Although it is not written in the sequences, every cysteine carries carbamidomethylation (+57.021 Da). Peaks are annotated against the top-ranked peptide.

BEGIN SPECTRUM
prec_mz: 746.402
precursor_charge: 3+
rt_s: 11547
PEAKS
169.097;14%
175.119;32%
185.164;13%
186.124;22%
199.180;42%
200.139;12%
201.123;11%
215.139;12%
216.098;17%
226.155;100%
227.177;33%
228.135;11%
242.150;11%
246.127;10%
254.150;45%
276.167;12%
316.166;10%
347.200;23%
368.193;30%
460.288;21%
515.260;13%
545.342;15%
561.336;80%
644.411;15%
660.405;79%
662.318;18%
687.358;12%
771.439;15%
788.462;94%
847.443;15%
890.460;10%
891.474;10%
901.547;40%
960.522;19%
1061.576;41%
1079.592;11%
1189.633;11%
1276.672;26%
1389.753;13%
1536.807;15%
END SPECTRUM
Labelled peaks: {"175.119": "y1 +R", "276.167": "y2 +T", "347.200": "y3 +A", "460.288": "y4 +L", "561.336": "y5 +T", "660.405": "y6 +V", "788.462": "y7 +Q", "901.547": "y8 +L", "1061.576": "y9 +C", "1189.633": "y10 +Q", "1276.672": "y11 +S", "1389.753": "y12 +L", "1536.807": "y13 +F", "771.439": "y7-NH3", "200.139": "internal QV-CO", "201.123": "internal LS", "215.139": "internal TL", "216.098": "internal SQ", "228.135": "internal QV", "242.150": "internal LQ"}
Leading candidate: DPVNFKFLSQCLQVTLATR (confidence 99%)
Mods: only the fixed ones
Molecular formula: C100H161N27O29S
Calculated mass: 2236.1674 Da
Explained intensity: 56%
Bonds covered: 13 of 18
Protein: Hemoglobin alpha, subunit D (HBAD, B5FXM1)
Position in protein: 94-112
Organism: Taeniopygia guttata
Peptide ends: one end was not made by the enzyme
Order not shown by the fragments: D1-K6

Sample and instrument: Species: Taeniopygia guttata. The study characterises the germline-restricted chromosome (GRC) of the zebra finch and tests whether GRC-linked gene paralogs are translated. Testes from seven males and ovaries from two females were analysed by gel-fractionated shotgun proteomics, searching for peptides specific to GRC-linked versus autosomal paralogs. Sample details: run type: fraction series; extract: RIPA buffer protein extract, SDS-PAGE in-gel tryptic digest. Proteins were proteolysed with trypsin. The instrument was Q Exactive, and the fragmentation method was HCD.